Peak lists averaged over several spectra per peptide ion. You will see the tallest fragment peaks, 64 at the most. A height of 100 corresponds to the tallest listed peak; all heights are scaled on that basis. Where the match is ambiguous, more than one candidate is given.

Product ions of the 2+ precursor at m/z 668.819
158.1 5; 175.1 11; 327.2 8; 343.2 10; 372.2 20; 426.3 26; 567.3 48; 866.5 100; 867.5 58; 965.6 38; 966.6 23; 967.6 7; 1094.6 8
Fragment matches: 175.1 = y1+ +R | 567.3 = y5+ | 866.5 = y7+ +LW | 965.6 = y8+ +V | 1094.6 = y9+ +E | 372.2 = b4+ | 158.1 = y1-NH3+ | 867.5 = y7+ isotope | 966.6 = y8+ isotope
Best hit: AGNEVLWSMSSR
Conf.: very likely
Could also be: none
Explained intensity: 86%
Bonds covered: 5 of 11
Order taken from the database: A1-N3, L6-W7, S8-S11

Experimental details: The material is from Zea mays. For these spectra the fragmentation method was HCD. Fragment tolerance: 0.5 m/z.